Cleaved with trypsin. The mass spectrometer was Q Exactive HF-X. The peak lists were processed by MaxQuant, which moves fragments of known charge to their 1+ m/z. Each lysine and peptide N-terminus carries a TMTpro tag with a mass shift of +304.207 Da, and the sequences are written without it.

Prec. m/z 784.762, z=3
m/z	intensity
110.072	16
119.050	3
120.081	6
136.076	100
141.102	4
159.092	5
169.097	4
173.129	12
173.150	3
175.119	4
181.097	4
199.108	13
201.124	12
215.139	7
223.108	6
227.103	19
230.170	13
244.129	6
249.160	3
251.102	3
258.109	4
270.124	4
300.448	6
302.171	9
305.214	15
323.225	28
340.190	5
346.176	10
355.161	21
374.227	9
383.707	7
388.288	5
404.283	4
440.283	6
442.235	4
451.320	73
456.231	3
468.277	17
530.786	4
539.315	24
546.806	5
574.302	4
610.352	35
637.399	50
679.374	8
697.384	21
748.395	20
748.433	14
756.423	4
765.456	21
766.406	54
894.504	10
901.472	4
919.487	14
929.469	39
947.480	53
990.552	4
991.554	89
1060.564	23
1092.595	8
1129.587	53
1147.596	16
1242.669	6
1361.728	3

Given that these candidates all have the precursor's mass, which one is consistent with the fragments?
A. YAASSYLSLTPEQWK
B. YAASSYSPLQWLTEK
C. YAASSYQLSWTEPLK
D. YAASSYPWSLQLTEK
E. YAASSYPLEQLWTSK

A, i.e. YAASSYLSLTPEQWK. Matched fragment ions of the b and y series: 15 for A, 6 for B, 6 for C, 6 for D and 6 for E.

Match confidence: 0.99
Fragment ions:
136.076: Y immonium
159.092: W immonium
173.129: LS-CO internal
181.097: TP-H2O internal
199.108: TP internal
201.124: LS internal
215.139: LT internal
223.108: SY-CO internal
227.103: PE internal
251.102: SY internal
258.109: EQ internal
302.171: SLT internal
305.214: cleaved tag
355.161: PEQ internal
440.283: a1
451.320: y1
468.277: b1
539.315: b2
546.806: y6++
610.352: b3
637.399: y2
679.374: b4-H2O
697.384: b4
748.433: y3-NH3
765.456: y3
766.406: b5-H2O
894.504: y4
919.487: a6
929.469: b6-H2O
947.480: b6
991.554: y5
1060.564: b7
1092.595: y6
1129.587: b8-H2O
1147.596: b8
1242.669: b9-H2O
1361.728: b10